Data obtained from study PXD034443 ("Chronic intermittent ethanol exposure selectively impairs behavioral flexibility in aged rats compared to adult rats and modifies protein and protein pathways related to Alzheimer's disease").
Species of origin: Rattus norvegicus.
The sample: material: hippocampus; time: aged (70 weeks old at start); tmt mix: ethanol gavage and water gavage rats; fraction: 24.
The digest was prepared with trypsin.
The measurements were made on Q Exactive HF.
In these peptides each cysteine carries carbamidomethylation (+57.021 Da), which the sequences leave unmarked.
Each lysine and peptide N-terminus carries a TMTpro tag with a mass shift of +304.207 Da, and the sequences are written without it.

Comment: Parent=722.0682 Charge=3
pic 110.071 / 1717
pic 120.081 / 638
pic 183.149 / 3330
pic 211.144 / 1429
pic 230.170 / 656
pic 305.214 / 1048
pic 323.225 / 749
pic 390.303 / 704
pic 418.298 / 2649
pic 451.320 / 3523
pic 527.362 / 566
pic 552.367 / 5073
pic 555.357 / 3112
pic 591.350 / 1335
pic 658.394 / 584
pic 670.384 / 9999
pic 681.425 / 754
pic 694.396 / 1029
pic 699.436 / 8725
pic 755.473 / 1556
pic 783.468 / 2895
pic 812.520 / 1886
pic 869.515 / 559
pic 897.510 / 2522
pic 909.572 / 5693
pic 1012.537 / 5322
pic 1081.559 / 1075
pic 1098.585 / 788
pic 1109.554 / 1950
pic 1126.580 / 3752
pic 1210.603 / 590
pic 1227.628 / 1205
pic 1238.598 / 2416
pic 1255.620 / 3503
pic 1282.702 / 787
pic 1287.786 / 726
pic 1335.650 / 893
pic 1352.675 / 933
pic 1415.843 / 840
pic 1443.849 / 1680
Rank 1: IHDINDNEPIFTK
Estimated confidence: high, 99%
Modifications: only the fixed ones | Theoretical neutral mass: 2163.1821 Da | Precursor error: +0.3 ppm | Explained intensity: 89% | Cleavages seen: 12 of 12 | Organism: Rattus norvegicus | Order not fixed by the main ion series: none
Peaks accounted for: 110.071 -> immonium H, 120.081 -> immonium F, 183.149 -> int. PI-CO, 211.144 -> int. PI, 305.214 -> cleaved tag, 390.303 -> a1, 418.298 -> b1, 451.320 -> y1, 527.362 -> a2, 552.367 -> y2, 555.357 -> b2, 670.384 -> b3, 681.425 -> y3-H2O, 699.436 -> y3, 755.473 -> a4, 783.468 -> b4, 812.520 -> y4, 869.515 -> a5, 897.510 -> b5, 909.572 -> y5, 1012.537 -> b6, 1098.585 -> a7, 1109.554 -> b7-NH3, 1126.580 -> b7, 1227.628 -> a8, 1238.598 -> b8-NH3, 1255.620 -> b8, 1335.650 -> b9-NH3, 1352.675 -> b9